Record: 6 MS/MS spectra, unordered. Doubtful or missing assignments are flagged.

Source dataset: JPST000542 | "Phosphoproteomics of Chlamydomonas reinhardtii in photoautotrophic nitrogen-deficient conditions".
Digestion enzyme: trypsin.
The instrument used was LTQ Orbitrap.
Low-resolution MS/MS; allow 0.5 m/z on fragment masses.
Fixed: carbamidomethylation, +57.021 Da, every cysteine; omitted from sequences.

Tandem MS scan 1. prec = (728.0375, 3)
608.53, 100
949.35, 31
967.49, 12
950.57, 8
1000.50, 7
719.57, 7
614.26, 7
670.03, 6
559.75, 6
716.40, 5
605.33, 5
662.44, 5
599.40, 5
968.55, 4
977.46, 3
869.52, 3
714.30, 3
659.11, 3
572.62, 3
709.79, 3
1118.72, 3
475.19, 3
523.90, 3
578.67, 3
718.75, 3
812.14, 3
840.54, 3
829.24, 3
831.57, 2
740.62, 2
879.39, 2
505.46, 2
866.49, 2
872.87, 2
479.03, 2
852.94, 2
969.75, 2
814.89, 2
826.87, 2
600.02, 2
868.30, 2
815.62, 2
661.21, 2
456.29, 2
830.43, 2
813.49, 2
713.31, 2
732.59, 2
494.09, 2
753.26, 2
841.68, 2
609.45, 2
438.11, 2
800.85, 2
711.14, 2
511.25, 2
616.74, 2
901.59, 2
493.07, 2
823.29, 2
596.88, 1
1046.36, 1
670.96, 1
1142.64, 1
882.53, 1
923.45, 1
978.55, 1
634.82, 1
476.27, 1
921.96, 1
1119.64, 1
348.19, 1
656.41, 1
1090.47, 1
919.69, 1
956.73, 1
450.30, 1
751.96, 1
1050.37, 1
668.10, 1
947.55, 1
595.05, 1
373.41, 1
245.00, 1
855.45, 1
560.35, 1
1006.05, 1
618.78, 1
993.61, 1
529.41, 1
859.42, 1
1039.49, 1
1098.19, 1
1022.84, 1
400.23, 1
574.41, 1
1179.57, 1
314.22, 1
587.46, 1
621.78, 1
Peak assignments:
  1118.72 y12
  559.75 y12 2+
  608.53 y13 2+
  659.11 y14 2+
  866.49 b7
  967.49 b8
  869.52 b8-H3PO4
  949.35 b8-H2O
  968.55 b8 M+1
  1119.64 y12 M+1
Best candidate: RSS(+79.97)NDLLTPPPPAAGTAALPR
ID confidence: 50%
Other contenders: RS(+79.97)SNDLLTPPPPAAGTAALPR - 45%
The fragments leave the site open.

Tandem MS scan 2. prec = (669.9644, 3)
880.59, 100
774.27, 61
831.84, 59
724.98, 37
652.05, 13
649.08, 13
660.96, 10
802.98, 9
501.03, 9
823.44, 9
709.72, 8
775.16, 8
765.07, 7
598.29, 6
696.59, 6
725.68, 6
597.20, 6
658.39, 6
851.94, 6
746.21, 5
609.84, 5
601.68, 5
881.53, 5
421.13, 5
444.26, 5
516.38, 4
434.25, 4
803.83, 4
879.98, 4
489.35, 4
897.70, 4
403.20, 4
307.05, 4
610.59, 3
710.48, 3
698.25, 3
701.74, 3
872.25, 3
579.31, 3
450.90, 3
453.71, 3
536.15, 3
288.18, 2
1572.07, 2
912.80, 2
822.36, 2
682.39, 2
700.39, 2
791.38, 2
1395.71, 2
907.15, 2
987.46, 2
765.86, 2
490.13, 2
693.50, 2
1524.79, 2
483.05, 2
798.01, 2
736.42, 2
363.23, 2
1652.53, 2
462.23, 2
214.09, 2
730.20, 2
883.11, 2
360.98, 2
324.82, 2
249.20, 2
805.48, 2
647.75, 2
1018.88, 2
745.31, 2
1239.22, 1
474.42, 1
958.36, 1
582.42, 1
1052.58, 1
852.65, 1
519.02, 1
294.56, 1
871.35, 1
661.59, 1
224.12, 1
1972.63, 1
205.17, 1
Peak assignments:
  791.38 y7
  709.72 y15 2+
  516.38 y17 3+
  823.44 y18 2+
  851.94 y19 2+
  880.59 y20 2+
  987.46 y9-NH3
  453.71 y9-H3PO4 2+
  489.35 y10-H3PO4 2+
  660.96 y15-H3PO4 2+
  696.59 y16-H3PO4 2+
  724.98 y17-H3PO4 2+
  802.98 y19-H3PO4 2+
  831.84 y20-H3PO4 2+
  288.18 b3-H2O
  444.26 b5-H2O
  501.03 b6-H2O
  700.39 b9-H2O
  649.08 b16-H2O 2+
  434.25 a5
Best candidate: TM(+15.99)GGVGAGAGASAGRPGSAHS(+79.97)R
ID confidence: 65%
Other contenders: TM(+15.99)GGVGAGAGASAGRPGS(+79.97)AHSR - 35%
The fragments leave the site open.

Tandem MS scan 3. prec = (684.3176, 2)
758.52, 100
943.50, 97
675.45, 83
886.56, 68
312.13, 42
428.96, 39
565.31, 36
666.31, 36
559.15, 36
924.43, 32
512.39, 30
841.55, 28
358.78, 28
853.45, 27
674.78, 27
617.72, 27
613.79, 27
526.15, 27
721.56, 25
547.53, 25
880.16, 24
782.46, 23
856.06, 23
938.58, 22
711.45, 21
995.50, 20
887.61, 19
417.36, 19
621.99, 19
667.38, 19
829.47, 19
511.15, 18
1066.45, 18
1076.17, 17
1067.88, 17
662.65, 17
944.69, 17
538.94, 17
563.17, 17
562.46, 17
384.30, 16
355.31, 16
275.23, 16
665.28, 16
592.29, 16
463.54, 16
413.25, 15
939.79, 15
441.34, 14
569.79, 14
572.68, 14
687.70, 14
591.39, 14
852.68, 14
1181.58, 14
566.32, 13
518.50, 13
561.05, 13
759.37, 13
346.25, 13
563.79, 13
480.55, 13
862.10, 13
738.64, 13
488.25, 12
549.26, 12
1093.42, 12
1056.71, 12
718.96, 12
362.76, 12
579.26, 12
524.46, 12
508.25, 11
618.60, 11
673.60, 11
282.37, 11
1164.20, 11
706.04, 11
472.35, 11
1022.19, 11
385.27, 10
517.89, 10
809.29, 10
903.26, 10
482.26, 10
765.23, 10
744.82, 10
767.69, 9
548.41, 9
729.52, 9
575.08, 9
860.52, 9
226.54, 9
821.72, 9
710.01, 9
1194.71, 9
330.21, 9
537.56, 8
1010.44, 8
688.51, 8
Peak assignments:
  275.23 y3
  346.25 y4
  417.36 y5
  488.25 y6
  559.15 y7
  758.52 y10
  829.47 y11
  886.56 y12
  943.50 y13
  1056.71 y14
  312.13 b3
  482.26 b5
  809.29 b10
  1093.42 b14
  384.30 b5-H3PO4
  441.34 b6-H3PO4
  512.39 b7-H3PO4
  592.29 b7-H2O
  711.45 b10-H3PO4
  782.46 b11-H3PO4
  853.45 b12-H3PO4
  924.43 b13-H3PO4
  995.50 b14-H3PO4
  511.15 a6
  675.45 p-H2O 2+
  759.37 y10 M+1
  887.61 y12 M+1
  944.69 y13 M+1
Best candidate: S(+79.97)GSLGGAAGAAAAAAGK
ID confidence: 60%
Other contenders: SGS(+79.97)LGGAAGAAAAAAGK - 40%
The fragments leave the site open.

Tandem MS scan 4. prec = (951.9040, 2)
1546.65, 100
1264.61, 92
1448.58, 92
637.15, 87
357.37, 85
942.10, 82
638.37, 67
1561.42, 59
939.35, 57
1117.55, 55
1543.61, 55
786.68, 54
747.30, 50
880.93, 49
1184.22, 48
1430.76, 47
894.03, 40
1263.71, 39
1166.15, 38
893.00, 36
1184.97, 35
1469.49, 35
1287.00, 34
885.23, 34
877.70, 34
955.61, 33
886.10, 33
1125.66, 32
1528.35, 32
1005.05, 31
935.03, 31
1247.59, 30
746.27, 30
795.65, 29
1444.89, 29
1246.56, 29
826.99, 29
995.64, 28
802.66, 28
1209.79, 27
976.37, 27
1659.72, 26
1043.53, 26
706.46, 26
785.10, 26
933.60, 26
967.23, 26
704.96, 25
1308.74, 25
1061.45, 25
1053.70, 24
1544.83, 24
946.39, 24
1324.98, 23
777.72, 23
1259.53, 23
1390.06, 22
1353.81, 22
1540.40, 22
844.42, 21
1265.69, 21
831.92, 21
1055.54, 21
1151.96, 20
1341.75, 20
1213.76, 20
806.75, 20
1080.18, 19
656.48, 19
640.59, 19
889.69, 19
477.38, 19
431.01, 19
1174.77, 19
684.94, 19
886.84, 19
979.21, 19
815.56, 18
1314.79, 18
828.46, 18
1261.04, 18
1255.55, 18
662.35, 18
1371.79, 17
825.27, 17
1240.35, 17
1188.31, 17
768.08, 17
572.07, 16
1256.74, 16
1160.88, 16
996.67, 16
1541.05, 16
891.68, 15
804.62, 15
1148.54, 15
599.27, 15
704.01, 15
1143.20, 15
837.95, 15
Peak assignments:
  357.37 y3
  656.48 y6
  1043.53 y9
  1469.49 y13
  844.42 y15 2+
  1247.59 b11
  1546.65 b14
  1659.72 b15
  1314.79 y12-H3PO4
  1371.79 y13-H3PO4
  1448.58 b14-H3PO4
Best candidate: SQFAGS(+79.97)SDEEEEAVLPK
ID confidence: 55%
Other contenders: SQFAGSS(+79.97)DEEEEAVLPK - 40%
The fragments leave the site open.

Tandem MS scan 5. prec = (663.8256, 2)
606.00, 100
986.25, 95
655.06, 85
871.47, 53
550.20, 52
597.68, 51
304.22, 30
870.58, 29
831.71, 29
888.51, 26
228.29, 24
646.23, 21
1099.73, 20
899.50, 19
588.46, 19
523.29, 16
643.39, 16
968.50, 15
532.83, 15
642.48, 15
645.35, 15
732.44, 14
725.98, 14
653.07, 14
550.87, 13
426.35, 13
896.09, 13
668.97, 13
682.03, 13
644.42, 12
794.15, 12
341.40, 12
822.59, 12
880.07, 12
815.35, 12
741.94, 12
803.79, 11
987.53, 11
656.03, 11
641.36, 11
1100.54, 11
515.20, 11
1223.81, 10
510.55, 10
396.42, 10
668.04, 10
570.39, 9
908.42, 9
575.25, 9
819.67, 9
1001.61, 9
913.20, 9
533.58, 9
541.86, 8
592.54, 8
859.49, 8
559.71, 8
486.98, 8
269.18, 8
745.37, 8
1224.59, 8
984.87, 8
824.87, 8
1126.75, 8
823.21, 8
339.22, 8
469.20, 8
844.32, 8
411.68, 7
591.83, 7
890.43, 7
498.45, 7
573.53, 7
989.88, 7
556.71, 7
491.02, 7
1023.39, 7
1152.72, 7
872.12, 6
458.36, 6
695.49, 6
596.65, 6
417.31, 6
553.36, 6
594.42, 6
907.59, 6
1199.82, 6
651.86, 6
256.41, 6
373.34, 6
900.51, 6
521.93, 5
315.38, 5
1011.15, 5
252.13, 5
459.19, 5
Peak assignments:
  304.22 y2
  417.31 y3
  732.44 y6
  899.50 y7
  986.25 y8
  1099.73 y9
  550.20 y9 2+
  228.29 b2
  341.40 b3
  1023.39 b9
  1152.72 b10
  643.39 y5-H2O
  888.51 y8-H3PO4
  968.50 y8-H2O
  1001.61 y9-H3PO4
  745.37 b7-H2O
  655.06 p-H2O 2+
  900.51 y7 M+1
  1100.54 y9 M+1
Best candidate: LNLSS(+79.97)APFLER
ID confidence: 90%
Other contenders: LNLS(+79.97)SAPFLER - 5%
The fragments leave the site open.
Calculated mass: 1325.6381 Da | Cleavages seen: 7 of 10

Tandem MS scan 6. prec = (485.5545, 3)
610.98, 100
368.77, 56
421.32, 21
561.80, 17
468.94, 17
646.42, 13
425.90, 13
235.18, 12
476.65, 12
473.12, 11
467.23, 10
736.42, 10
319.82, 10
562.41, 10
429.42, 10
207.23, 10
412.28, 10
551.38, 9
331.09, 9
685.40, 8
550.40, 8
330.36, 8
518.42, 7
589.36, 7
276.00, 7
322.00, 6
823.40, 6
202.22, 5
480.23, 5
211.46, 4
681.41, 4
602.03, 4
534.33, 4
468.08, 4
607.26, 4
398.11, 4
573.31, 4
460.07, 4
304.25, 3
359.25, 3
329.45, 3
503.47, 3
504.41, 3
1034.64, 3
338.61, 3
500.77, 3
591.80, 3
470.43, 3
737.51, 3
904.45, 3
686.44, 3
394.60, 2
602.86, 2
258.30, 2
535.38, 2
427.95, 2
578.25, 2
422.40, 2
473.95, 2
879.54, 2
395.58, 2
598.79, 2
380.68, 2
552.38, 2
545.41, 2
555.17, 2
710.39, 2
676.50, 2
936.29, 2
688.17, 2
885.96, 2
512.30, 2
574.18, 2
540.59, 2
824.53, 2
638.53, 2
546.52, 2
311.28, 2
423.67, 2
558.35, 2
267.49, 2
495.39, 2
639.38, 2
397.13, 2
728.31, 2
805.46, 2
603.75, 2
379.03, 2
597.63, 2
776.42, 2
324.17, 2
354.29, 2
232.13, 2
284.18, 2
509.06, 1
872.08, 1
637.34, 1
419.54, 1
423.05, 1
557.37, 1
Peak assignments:
  421.32 y3
  534.33 y4
  681.41 y5
  610.98 y9 2+
  646.42 y10 2+
  235.18 b2
  607.26 b5
  879.54 y7-H3PO4
  561.80 y9-H3PO4 2+
  338.61 b6-H3PO4 2+
  823.40 b7-H3PO4
  412.28 b7-H3PO4 2+
  468.94 b8-H3PO4 2+
  591.80 b10-H3PO4 2+
  207.23 a2
  422.40 y3 M+1
  824.53 b7-H3PO4 M+1
Best candidate: YASRES(+79.97)FLVM(+15.99)R
ID confidence: 75%
Other contenders: YAS(+79.97)RESFLVM(+15.99)R - 20%
The fragments leave the site open.